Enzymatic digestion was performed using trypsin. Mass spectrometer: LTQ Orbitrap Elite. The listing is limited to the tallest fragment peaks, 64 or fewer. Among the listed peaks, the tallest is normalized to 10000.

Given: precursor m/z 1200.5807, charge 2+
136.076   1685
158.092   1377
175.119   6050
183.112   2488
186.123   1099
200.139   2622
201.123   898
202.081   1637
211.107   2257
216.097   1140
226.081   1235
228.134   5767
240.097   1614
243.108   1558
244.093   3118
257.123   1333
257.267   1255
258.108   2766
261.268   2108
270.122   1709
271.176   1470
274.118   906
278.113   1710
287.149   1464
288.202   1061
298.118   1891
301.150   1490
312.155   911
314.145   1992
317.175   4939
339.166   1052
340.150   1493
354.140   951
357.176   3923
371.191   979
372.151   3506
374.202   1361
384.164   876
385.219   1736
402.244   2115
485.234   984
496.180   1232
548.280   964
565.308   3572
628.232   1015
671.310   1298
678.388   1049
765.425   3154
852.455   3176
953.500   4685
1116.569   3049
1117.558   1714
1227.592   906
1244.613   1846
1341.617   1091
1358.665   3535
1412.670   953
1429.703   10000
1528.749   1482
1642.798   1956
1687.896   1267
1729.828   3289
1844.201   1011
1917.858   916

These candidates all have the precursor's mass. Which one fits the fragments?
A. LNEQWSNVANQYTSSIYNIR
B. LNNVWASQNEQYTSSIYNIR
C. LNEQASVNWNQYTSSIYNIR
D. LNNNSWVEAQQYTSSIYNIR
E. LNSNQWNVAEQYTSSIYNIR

Option A, LNEQWSNVANQYTSSIYNIR. Matches among the b and y ions: 18 for A, 11 for B, 14 for C, 11 for D and 11 for E.

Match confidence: secure
What each peak is: 1429.703 (y12), 175.119 (y1), 228.134 (b2), 953.500 (y8), 357.176 (b3), 565.308 (y4), 1358.665 (y11), 372.151 (NEQ internal), 1729.828 (y15), 852.455 (y7), 765.425 (y6), 244.093 (NE internal), 1116.569 (y9), 258.108 (EQ internal), 200.139 (a2), 183.112 (SI-18 internal), 211.107 (b2-17), 402.244 (y3), 314.145 (ANQ internal), 1642.798 (y14), 1244.613 (y10), 385.219 (y3-17), 278.113 (YN internal), 136.076 (imm(Y)), 202.081 (SN internal), 240.097 (EQ-18 internal), 243.108 (NQ internal), 340.150 (b3-17), 301.150 (SNV internal), 271.176 (y2-17), 158.092 (y1-17), 671.310 (b5), 226.081 (NE-18 internal), 216.097 (NE-28 internal), 288.202 (y2), 339.166 (b3-18), 678.388 (y5), 485.234 (b4), 548.280 (y4-17), 1412.670 (y12-17), 354.140 (NEQ-18 internal), 274.118 (WS internal), 1227.592 (y10-17), 201.123 (SI internal)